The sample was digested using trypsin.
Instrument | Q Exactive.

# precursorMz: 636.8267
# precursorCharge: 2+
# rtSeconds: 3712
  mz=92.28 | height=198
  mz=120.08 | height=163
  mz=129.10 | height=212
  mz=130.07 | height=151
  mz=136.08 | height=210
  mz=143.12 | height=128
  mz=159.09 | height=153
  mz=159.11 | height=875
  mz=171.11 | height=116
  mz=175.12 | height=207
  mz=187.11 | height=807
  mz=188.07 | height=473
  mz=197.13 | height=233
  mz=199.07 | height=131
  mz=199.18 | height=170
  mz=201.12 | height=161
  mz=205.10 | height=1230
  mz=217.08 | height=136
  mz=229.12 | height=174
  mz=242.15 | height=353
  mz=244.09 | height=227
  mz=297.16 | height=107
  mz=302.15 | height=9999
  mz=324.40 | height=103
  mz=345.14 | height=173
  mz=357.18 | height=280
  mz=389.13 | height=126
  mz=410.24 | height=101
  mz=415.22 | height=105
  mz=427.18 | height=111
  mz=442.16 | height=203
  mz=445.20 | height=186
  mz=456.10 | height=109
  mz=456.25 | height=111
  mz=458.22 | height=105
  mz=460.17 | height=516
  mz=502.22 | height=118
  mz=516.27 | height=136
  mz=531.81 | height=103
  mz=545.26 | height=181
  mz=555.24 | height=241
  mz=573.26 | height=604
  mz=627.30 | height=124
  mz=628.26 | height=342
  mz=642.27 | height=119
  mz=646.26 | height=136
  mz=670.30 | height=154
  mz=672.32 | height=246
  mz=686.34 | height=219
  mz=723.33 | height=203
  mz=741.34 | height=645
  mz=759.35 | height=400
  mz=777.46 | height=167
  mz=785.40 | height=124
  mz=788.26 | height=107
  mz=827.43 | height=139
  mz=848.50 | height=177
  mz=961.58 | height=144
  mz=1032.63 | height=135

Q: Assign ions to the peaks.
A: 205.10 is y1 +W; 302.15 is y2 +P; 187.11 is b2 +SV; 415.22 is b4 +ID; 516.27 is b5 +T; 759.35 is b8 +DGA; 741.34 is b8-H2O; 159.11 is a2; 197.13 is internal VP; 199.07 is internal DT-H2O; 201.12 is internal ID-CO; 217.08 is internal DT; 229.12 is internal ID; 244.09 is internal DGA; 345.14 is internal TDGA; 357.18 is internal DGAL; 389.13 is internal DTDG; 445.20 is internal IDTD; 159.09 is Imm-W

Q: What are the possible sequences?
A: SVIDTDGALVPW
Confidence: near certain
Alternatives: none
Likely co-fragmented peptide: GIAALAYNVLLR (2+), giving 171.11 is b2; 175.12 is y1; 242.15 is b3; 777.46 is y6; 848.50 is y7; 961.58 is y8; 1032.63 is y9